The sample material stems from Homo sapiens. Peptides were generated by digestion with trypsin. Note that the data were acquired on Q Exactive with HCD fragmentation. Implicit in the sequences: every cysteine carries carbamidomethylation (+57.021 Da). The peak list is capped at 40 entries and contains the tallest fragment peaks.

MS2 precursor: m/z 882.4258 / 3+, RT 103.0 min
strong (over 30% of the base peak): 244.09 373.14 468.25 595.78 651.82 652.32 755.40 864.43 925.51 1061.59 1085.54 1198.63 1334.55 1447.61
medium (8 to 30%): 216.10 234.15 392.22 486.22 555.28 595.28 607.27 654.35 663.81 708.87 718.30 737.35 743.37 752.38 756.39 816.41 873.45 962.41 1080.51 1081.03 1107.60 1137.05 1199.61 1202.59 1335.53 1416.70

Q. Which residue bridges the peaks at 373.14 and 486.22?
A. The gap comes to 113.08. The residue that fits is leucine or isoleucine (L/I), residue mass 113.08.

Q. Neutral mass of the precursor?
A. Taking the proton mass 1.00728 off the m/z and then multiplying by 3 gives 2644.256 Da.

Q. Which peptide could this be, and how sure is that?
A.
* DQELMTYSHDNIICGITSVSFSK - 99%

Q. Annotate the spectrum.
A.
ion	m/z
y2	234.15
y4	468.25
y6	654.35
y7	755.40
y9	925.51
y10	1085.54
y11	1198.63
y19(2+)	1080.51
y20(2+)	1137.05
b2	244.09
b3	373.14
b4	486.22
b6	718.30
b11	1334.55
b12	1447.61
a2	216.10

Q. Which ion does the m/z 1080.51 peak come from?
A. The peak at m/z 1080.51 is the ion y19(2+), which here means the last 19 residues (MTYSHDNIICGITSVSFSK), charge 2+.